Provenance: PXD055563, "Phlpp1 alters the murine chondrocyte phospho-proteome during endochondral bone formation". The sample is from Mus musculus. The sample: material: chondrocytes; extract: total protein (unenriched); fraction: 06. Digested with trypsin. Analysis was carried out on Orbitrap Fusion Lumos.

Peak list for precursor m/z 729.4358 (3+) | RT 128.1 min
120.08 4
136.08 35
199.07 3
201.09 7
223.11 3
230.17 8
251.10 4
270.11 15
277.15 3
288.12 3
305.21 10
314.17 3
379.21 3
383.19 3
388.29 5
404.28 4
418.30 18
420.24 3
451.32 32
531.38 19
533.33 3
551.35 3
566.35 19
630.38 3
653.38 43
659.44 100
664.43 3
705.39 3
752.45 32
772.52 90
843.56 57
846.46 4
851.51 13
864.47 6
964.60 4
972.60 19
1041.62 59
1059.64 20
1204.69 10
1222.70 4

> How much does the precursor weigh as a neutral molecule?
2185.286 Da [(m/z − 1.00728) × 3].

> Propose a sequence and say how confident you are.
- (+304.21)-ILQIAESYLVVSDK(+304.21), confident

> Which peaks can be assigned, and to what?
m/z 136.08: imm Y
m/z 201.09: internal AE
m/z 223.11: internal SY-CO
m/z 251.10: internal SY
m/z 270.11: internal AES-H2O
m/z 277.15: internal YL
m/z 288.12: internal AES
m/z 305.21: whole tag
m/z 314.17: internal IAE
m/z 418.30: b1
m/z 451.32: y1
m/z 531.38: b2
m/z 566.35: y2
m/z 653.38: y3
m/z 659.44: b3
m/z 752.45: y4
m/z 772.52: b4
m/z 843.56: b5
m/z 851.51: y5
m/z 964.60: y6
m/z 972.60: b6
m/z 1041.62: b7-H2O
m/z 1059.64: b7
m/z 1204.69: b8-H2O
m/z 1222.70: b8

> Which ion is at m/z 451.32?
m/z 451.32 is identified as y1, representing the last residue (K), charge 1+.